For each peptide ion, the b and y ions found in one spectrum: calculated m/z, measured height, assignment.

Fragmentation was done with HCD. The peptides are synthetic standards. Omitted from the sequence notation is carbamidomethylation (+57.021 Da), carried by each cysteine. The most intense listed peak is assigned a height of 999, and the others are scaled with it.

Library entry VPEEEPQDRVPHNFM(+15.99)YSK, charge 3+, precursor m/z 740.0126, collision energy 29
147.113/103 <y1>
197.128/241 <b2>
199.108/276 <y3++>
234.145/138 <y2>
326.171/103 <b3>
397.208/69 <y3>
455.214/69 <b4>
520.237/69 <y8++>
540.751/103 <b9++>
544.244/69 <y4>
584.256/138 <b5>
590.286/34 <b10++>
647.822/172 <y10++>
691.312/69 <y5>
705.335/34 <y11++>
805.355/103 <y6>
809.368/103 <b7>
817.891/999 <y13++>
882.412/276 <y14++>
911.415/69 <b15++>
942.414/69 <y7>
946.933/655 <y15++>
1011.455/689 <y16++>
1039.467/172 <y8>
1059.981/448 <y17++>
1080.496/69 <b9>
1138.535/34 <y9>
1179.564/34 <b10>

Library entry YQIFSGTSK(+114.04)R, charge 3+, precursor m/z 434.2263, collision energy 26
175.119/80 <y1>
252.648/70 <y3++>
292.129/999 <b2>
303.172/130 <y4++>
331.683/70 <y5++>
375.199/100 <y6++>
405.213/250 <b3>
417.257/150 <y2>
448.733/290 <y7++>
504.289/699 <y3>
505.275/310 <y8++>
552.282/140 <b4>
569.304/40 <y9++>
605.337/250 <y4>
639.314/20 <b5>
662.358/380 <y5>
696.335/50 <b6>
749.390/799 <y6>
797.383/10 <b7>
896.458/240 <y7>

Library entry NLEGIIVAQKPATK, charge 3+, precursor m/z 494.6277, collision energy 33
147.113/150 <y1>
228.134/400 <b2>
248.160/120 <y2>
319.198/50 <y3>
336.706/20 <y6++>
357.177/130 <b3>
372.224/210 <y7++>
416.250/979 <y4>
421.758/380 <y8++>
478.300/500 <y9++>
527.282/30 <b5>
534.842/60 <y10++>
544.345/280 <y5>
563.353/360 <y11++>
627.874/270 <y12++>
672.404/240 <y6>
684.417/30 <y13++>
743.441/999 <y7>
842.509/709 <y8>
955.594/270 <y9>

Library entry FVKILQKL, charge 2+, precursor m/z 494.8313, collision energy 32
132.102/180 <y1>
247.144/300 <b2>
260.197/500 <y2>
371.763/450 <y6++>
375.239/130 <b3>
388.255/150 <y3>
421.297/220 <y7++>
488.323/360 <b4>
501.340/340 <y4>
601.407/220 <b5>
614.424/370 <y5>
729.466/180 <b6>
742.519/999 <y6>
841.587/130 <y7>

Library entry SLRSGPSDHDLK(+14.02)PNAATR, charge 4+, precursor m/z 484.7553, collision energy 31
175.119/70 <y1>
201.123/120 <b2>
251.143/10 <b5++>
276.167/40 <y2>
299.669/40 <b6++>
315.172/90 <y6++>
347.204/70 <y3>
357.224/50 <b3>
379.544/999 <y10+++>
386.227/150 <y7++>
400.698/20 <b8++>
417.886/140 <y11+++>
418.241/120 <y4>
442.769/759 <y8++>
444.257/40 <b4>
468.913/20 <b13+++>
469.228/200 <b9++>
479.248/140 <y13+++>
498.255/60 <y14+++>
500.283/949 <y9++>
501.278/450 <b5>
526.741/260 <b10++>
530.606/10 <b15+++>
532.284/70 <y5>
554.285/20 <b16+++>
568.812/440 <y10++>
579.299/70 <y16+++>
583.283/70 <b11++>
616.994/20 <y17+++>
626.326/150 <y11++>
629.337/579 <y6>
654.339/40 <b12++>
669.842/190 <y12++>
685.363/110 <b7>
771.447/50 <y7>
795.405/20 <b15++>
800.390/769 <b8>
884.531/50 <y8>
999.558/20 <y9>

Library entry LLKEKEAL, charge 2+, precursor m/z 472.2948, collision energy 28
132.102/250 <y1>
203.139/150 <y2>
227.175/220 <b2>
332.182/10 <y3>
355.270/10 <b3>
359.211/390 <y6++>
371.229/30 <b6++>
406.747/160 <b7++>
415.753/400 <y7++>
460.277/100 <y4>
484.313/40 <b4>
589.319/250 <y5>
612.408/20 <b5>
717.414/999 <y6>
741.451/50 <b6>
812.488/100 <b7>
830.498/240 <y7>

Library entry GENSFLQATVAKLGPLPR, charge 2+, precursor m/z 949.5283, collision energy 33
175.119/60 <y1>
187.071/100 <b2>
272.172/160 <y2>
301.114/120 <b3>
388.146/170 <b4>
482.309/130 <y4>
526.335/20 <y10++>
535.215/150 <b5>
539.330/519 <y5>
561.853/20 <y11++>
625.883/100 <y12++>
648.299/120 <b6>
652.414/330 <y6>
682.425/170 <y13++>
755.959/120 <y14++>
776.357/60 <b7>
780.509/270 <y7>
799.475/70 <y15++>
847.394/40 <b8>
851.546/569 <y8>
856.496/130 <y16++>
948.442/20 <b9>
950.615/350 <y9>
1051.662/769 <y10>
1122.699/999 <y11>
1250.758/889 <y12>
1359.727/70 <b13>
1363.842/559 <y13>
1510.910/90 <y14>

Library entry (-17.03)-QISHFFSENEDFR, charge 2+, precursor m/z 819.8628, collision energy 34
175.119/160 <y1>
312.155/20 <b3>
322.187/999 <y2>
437.214/70 <y3>
449.214/739 <b4>
566.257/30 <y4>
596.283/320 <b5>
664.289/70 <y10++>
680.300/120 <y5>
707.805/30 <y11++>
743.351/110 <b6>
809.342/90 <y6>
830.383/20 <b7>
896.374/400 <y7>
959.426/30 <b8>
1043.443/669 <y8>
1073.469/20 <b9>
1190.511/539 <y9>
1202.511/10 <b10>
1317.538/80 <b11>
1327.570/20 <y10>

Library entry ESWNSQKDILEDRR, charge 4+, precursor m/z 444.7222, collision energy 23
166.114/80 <y2++>
175.119/50 <y1>
217.082/20 <b2>
223.627/80 <y3++>
288.148/20 <y4++>
344.690/60 <y5++>
348.865/60 <y8+++>
391.551/30 <y9+++>
401.233/100 <y6++>
420.562/539 <y10+++>
458.576/999 <y11+++>
458.746/150 <y7++>
520.602/480 <y12+++>
522.793/40 <y8++>
549.613/130 <y13+++>
586.823/20 <y9++>
630.339/50 <y10++>
687.360/50 <y11++>
688.374/20 <y5>

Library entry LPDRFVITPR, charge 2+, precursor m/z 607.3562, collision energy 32
175.119/999 <y1>
272.172/230 <y2>
373.219/120 <y3>
444.774/619 <y7++>
482.272/100 <b4>
550.814/110 <y9++>
728.409/110 <b6>
732.440/190 <y6>
841.493/140 <b7>
942.541/260 <b8>

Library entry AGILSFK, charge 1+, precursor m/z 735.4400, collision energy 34
147.113/310 <y1>
242.150/689 <b3>
294.181/529 <y2>
355.234/120 <b4>
381.213/999 <y3>
442.266/170 <b5>
494.297/500 <y4>
589.334/30 <b6>
607.381/70 <y5>
664.403/60 <y6>

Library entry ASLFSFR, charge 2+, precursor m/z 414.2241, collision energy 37
159.076/130 <b2>
175.119/390 <y1>
322.187/100 <y2>
409.219/539 <y3>
556.288/999 <y4>
669.372/260 <y5>
756.404/110 <y6>